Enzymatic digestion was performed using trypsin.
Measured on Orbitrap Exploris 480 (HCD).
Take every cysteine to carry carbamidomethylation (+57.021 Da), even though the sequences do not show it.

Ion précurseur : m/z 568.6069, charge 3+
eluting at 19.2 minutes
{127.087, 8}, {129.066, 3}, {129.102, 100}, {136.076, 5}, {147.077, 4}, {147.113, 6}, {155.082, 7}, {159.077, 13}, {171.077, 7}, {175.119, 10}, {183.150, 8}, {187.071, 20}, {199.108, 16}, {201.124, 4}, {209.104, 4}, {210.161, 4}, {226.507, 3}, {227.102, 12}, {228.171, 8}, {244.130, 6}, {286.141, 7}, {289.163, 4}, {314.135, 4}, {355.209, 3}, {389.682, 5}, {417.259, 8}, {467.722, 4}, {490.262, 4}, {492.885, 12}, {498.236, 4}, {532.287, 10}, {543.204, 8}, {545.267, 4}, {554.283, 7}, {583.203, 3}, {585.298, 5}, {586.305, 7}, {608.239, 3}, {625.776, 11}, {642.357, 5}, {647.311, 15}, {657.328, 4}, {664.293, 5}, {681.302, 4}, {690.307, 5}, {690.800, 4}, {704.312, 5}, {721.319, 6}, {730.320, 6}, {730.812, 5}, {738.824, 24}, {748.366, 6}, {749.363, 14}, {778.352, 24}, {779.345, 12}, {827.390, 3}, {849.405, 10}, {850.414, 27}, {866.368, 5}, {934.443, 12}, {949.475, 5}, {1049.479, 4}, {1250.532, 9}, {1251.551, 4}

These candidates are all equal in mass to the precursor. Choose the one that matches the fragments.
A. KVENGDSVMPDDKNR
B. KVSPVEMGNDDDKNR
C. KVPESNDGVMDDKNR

Option C. b and y ions with a match: 7 for A, 7 for B and 16 for C.

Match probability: 0.99
Peak identities:
175.119,y1
289.163,y2
417.259,y3
532.287,y4
647.311,y5
778.352,y6
389.682,y6²⁺
934.443,y8
467.722,y8²⁺
1049.479,y9
1250.532,y11
625.776,y11²⁺
690.307,y12²⁺
738.824,y13²⁺
492.885,y13³⁺
228.171,b2
827.390,b8
681.302,y12-H2O²⁺
730.320,y13-NH3²⁺
779.345,y14-H2O²⁺
210.161,b2-H2O
314.135,PES internal
543.204,PESND internal